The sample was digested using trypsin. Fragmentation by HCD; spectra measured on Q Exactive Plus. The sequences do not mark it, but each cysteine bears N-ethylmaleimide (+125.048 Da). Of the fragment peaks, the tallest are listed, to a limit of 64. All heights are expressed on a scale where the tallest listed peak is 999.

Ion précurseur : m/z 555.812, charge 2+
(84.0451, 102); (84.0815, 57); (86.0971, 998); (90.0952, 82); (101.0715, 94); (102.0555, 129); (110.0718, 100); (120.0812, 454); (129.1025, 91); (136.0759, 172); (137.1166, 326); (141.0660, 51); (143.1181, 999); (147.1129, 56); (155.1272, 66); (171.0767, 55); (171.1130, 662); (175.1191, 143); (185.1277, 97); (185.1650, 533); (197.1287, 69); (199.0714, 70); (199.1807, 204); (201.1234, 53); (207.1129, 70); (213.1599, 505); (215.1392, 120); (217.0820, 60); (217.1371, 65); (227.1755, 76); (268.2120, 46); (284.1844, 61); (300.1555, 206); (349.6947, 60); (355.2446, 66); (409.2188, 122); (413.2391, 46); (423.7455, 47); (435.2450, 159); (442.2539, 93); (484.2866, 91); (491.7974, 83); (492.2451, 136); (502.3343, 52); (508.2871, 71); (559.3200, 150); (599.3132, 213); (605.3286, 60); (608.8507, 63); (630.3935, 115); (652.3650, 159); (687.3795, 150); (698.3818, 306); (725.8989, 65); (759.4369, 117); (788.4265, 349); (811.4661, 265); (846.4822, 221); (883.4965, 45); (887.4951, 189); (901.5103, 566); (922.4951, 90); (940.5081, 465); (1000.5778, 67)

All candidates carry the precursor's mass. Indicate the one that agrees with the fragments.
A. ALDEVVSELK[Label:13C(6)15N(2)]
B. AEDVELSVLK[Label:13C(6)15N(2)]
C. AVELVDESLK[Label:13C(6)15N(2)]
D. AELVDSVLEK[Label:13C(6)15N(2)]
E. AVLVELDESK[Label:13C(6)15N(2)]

C, peptide AVELVDESLK[Label:13C(6)15N(2)].

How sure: high
Fragment annotation:
mz,ion
84.0451,Imm-E-H2O
86.0971,Imm-L/I
102.0555,Imm-E
137.1166,y1-H2O
143.1181,a2
155.1272,y1
171.1130,b2
268.2120,y2
300.1555,b3
349.6947,y6^2
355.2446,y3
413.2391,b4
484.2866,y4
599.3132,y5
698.3818,y6
811.4661,y7
922.4951,y8-H2O
940.5081,y8